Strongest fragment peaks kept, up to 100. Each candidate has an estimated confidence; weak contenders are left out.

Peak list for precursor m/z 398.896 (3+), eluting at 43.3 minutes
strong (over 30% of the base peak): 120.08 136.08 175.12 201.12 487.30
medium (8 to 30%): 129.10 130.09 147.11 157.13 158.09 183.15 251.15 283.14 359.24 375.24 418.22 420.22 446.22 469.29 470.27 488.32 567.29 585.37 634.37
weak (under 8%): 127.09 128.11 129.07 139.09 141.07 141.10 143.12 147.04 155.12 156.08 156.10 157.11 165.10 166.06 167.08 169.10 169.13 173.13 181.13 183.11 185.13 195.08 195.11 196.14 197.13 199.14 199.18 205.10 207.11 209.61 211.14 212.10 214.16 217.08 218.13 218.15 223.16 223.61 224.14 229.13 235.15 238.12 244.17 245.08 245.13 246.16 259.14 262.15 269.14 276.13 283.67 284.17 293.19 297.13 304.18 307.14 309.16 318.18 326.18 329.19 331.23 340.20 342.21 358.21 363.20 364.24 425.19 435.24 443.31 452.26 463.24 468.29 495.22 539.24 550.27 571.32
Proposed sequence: [+26.0157]-KGNHFPILSR
ID confidence: uncertain
Competing matches: none in contention
Neutral mass: 1193.666 Da
Peaks accounted for:
  120.08 F immonium
  155.12 b1
  157.11 y1-18
  158.09 y1-17
  175.12 y1
  195.11 b2-17
  223.61 b4-17^2
  245.13 y2-17
  262.15 y2
  293.19 y5^2
  309.16 b3-17
  326.18 b3
  358.21 y3-17
  375.24 y3
  435.24 a4
  446.22 b4-17
  463.24 b4
  488.32 y4
  585.37 y5

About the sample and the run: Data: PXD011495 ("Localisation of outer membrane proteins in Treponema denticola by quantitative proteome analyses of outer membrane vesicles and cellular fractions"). Sampled organism(s): Treponema denticola ATCC 35405. Conditions of this sample: strain: ATCC 35405. The enzyme used for digestion was trypsin. Which instrument and fragmentation? Q Exactive and HCD.